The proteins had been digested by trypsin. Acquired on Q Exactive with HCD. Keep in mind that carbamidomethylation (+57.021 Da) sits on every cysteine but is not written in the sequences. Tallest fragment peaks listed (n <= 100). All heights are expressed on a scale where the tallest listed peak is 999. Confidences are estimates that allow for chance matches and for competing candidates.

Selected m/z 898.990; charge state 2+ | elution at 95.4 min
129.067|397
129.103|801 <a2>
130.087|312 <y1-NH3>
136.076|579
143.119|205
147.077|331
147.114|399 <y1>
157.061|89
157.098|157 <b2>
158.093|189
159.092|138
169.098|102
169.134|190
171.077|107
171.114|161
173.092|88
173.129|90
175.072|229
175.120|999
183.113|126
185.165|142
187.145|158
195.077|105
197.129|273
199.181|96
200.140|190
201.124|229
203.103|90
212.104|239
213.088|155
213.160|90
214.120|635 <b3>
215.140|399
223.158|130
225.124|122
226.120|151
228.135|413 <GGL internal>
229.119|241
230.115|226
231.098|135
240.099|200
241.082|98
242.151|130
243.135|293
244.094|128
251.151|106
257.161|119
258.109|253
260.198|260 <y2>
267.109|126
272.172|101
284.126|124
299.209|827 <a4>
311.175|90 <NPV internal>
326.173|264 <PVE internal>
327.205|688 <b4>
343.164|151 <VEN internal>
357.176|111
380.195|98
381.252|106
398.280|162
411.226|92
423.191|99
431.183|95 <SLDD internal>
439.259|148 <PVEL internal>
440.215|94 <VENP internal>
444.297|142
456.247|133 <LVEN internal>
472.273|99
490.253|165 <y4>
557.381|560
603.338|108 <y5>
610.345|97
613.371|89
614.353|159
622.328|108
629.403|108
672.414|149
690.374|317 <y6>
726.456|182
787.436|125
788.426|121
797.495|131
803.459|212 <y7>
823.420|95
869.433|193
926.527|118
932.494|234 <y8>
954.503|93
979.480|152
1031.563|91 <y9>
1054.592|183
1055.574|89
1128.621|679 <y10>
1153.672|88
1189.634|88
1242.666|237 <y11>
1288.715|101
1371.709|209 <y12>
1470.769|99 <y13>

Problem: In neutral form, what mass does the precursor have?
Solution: Result 1795.965 Da; calc: (m/z − 1.00728) × 2.

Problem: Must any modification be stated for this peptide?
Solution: None to report.

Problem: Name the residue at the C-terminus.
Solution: K = lysine.

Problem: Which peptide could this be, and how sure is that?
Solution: {"VGGLVENPVELSLDDIK": "secure, 99%"}

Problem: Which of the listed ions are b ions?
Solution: b2, b3 and b4.

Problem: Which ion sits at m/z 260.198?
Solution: For m/z 260.198, the assignment is y2: the last 2 residues (IK), charge 1+.

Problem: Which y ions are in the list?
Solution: y1, y2, y4, y5, y6, y7, y8, y9, y10, y11, y12 and y13.